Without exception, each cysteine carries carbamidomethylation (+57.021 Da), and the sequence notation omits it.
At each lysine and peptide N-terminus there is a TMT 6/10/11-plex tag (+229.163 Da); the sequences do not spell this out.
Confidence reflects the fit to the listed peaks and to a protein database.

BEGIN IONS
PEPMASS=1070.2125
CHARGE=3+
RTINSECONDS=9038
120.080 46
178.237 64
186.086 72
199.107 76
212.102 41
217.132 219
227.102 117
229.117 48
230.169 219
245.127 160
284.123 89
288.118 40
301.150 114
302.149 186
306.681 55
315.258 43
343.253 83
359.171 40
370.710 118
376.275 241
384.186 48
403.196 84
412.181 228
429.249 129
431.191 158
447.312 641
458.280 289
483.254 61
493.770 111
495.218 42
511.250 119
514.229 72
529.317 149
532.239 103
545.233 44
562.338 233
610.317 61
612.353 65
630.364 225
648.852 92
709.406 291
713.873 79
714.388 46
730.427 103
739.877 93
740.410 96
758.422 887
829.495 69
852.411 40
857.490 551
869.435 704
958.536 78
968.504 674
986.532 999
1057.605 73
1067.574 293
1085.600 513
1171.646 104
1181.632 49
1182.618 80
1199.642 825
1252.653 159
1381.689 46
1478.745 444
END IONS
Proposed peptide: IDATQVEVNPFGETPEGQVVCFDAK - very high
Modifications: only the fixed ones
Molecular formula: C136[13C]8H224N32[15N]2O46S
Calculated monoisotopic mass: 3207.6164 Da
Precursor mass error: -0.2 ppm
Share of listed intensity explained: 92%
Backbone bonds with an ion: 19 of 24
Protein: Succinate--CoA ligase [ADP-forming] subunit beta, mitochondrial (SUCLG2, A0ABI7W6B3)
Position in protein: 235-259
Stretches of unproven order: P10-T14, G17-Q18
Peak labels: 376.275 [y1 +K]; 447.312 [y2 +A]; 562.338 [y3 +D]; 709.406 [y4 +F]; 869.435 [y5 +C]; 968.504 [y6 +V]; 1067.574 [y7 +V]; 1252.653 [y9 +GQ]; 1381.689 [y10 +E]; 1478.745 [y11 +P]; 739.877 [y11^2]; 343.253 [b1 +I]; 458.280 [b2 +D]; 529.317 [b3 +A]; 630.364 [b4 +T]; 758.422 [b5 +Q]; 857.490 [b6 +V]; 986.532 [b7 +E]; 1085.600 [b8 +V]; 1199.642 [b9 +N]; 852.411 [y5-17]; 612.353 [b4-18]; 740.410 [b5-18]; 1181.632 [b9-18]; 1182.618 [b9-17]; 315.258 [a1]; 730.427 [a5]; 829.495 [a6]; 958.536 [a7]; 1057.605 [a8]; 1171.646 [a9]; 186.086 [internal GQ]; 199.107 [internal TP]; 212.102 [internal NP]; 217.132 [internal PF-28]; 227.102 [internal PE]; 229.117 [internal VE]; 245.127 [internal PF]; 284.123 [internal PEG]; 288.118 [internal DAT]; 301.150 [internal ATQ]; 302.149 [internal PFG]; 359.171 [internal NPF]; 412.181 [internal PEGQ]; 431.191 [internal PFGE]; 511.250 [internal PEGQV]; 532.239 [internal PFGET]; 610.317 [internal PEGQVV]; 120.080 [imm(F)]; 230.169 [whole tag]

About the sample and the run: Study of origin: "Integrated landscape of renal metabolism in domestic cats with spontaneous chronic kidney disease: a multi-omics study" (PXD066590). Source species: Felis catus. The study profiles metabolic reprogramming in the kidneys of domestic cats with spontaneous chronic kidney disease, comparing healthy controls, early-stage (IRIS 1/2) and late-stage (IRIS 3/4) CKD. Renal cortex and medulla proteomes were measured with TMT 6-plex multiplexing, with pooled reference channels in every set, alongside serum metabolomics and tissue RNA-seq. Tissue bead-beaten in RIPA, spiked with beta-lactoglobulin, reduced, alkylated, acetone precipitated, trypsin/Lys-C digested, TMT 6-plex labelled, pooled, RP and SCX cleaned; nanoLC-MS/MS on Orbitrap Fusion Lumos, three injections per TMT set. The sample: material: kidney cortex. The proteins were cleaved with trypsin. The mass spectrometer was Orbitrap Fusion Lumos.